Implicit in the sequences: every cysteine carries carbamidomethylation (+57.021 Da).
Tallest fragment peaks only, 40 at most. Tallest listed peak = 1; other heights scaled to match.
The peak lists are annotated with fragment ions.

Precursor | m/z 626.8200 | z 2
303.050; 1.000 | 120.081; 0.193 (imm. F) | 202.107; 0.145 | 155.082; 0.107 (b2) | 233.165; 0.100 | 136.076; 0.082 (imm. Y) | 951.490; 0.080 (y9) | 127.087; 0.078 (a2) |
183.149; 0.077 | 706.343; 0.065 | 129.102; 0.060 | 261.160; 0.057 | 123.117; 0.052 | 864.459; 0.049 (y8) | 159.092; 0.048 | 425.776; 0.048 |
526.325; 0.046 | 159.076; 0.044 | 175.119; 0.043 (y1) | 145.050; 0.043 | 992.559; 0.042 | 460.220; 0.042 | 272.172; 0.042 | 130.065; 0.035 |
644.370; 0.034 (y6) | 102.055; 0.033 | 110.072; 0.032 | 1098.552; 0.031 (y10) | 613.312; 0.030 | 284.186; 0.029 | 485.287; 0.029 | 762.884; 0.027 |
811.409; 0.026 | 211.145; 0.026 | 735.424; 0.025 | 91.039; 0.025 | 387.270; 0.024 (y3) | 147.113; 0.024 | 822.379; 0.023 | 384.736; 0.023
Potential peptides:
  GPFSGYAADLVR (99%)
Molecular formula: C57H85N15O17
Mass error: +0.5 ppm
Species: Ectocarpus siliculosus
Order taken from the database: G1-P2, G5-Y6, A7-D9, L10-V11

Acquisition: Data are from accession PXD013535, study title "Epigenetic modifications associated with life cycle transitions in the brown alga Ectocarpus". Source species: Ectocarpus siliculosus. Sample conditions: strain: Ec32; material: histones from isolated nuclei; extract: acid-extracted histones, SDS-PAGE gel band, protease digest. Peptides were produced with trypsin as the protease. The spectra come from Q Exactive HF-X, and fragmentation was by HCD.